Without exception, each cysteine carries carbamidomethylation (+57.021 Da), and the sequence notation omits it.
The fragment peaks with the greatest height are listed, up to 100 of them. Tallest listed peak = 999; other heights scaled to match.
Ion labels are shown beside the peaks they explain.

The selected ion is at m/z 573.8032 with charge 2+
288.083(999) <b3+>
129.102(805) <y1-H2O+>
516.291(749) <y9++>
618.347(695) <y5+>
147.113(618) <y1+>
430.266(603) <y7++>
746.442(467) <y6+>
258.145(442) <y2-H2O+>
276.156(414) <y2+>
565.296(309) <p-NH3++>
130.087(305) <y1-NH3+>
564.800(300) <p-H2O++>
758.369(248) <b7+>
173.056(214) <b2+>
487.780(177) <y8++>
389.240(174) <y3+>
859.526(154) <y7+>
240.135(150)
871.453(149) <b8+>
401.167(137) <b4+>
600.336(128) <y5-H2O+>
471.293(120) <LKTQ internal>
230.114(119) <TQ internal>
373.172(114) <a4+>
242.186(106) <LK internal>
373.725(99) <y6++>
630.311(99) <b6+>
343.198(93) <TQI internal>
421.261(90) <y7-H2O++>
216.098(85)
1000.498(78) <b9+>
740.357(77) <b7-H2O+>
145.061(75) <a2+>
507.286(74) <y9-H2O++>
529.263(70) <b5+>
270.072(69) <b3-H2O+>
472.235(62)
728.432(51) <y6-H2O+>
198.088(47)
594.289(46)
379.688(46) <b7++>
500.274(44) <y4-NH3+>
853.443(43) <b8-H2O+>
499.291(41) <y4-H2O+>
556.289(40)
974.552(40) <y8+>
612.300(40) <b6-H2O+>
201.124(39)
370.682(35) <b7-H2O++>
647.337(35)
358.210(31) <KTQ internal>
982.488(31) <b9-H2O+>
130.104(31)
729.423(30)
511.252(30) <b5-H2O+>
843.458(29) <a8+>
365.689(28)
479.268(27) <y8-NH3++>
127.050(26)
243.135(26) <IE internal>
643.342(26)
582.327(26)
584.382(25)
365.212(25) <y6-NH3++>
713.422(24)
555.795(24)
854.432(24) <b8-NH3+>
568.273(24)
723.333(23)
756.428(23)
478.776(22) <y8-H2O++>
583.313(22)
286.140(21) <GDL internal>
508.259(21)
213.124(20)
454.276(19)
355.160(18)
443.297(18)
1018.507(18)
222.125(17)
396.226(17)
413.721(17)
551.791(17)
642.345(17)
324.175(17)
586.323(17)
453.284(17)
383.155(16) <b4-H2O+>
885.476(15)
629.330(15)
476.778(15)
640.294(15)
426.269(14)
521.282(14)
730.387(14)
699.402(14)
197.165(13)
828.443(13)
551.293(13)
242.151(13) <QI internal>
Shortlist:
1) DGDLKTQIEK, 0.99
PTMs: none; Calculated mass: 1145.5928 Da; Precursor error: -0.8 ppm; Order not fixed by the main ion series: none

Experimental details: Recorded for this sample: run type: standard. Ion dissociation was performed by HCD. Material: synthetic peptides.